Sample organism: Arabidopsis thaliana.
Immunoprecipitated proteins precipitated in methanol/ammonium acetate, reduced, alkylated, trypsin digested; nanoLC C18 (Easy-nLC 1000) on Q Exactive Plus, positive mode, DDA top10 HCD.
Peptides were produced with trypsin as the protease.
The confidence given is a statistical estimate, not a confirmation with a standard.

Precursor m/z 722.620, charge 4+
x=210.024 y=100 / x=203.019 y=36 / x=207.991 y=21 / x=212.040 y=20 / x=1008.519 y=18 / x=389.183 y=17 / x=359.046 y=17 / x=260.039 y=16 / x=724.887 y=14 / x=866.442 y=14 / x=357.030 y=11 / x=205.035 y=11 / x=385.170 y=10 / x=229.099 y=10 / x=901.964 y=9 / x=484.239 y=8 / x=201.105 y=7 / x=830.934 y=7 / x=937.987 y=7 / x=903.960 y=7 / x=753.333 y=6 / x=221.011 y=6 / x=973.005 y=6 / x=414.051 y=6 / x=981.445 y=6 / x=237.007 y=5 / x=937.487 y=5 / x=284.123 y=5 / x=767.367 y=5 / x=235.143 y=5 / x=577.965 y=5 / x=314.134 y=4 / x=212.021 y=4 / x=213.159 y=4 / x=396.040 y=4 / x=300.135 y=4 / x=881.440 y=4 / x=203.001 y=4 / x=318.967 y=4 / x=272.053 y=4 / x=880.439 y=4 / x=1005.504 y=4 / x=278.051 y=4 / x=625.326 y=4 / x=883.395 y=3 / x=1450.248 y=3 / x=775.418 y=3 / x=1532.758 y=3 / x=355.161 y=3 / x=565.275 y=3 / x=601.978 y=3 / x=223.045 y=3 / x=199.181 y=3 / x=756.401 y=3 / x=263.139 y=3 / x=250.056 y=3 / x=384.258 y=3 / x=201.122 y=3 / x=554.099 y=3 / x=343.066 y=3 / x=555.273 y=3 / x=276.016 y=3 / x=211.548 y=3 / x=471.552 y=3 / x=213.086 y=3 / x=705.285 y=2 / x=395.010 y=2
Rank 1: KKAVEIHHGWYVPDAAAAAPSEAVPMAA
Confidence: very likely
Modified residues: none
Formula: C131H199N35O37S
Matched intensity: 20%
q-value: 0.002
Ion assignments: 389.18 [y(4)+] | 577.97 [b(15)+++] | 625.33 [b(17)+++] | 724.89 [b(12)++] | 830.93 [b(14)++] | 866.44 [b(15)++] | 901.96 [b(16)++] | 937.49 [b(17)++] | 937.99 [b(17)++ M+1] | 973.01 [b(18)++] | 1008.52 [b(19)++]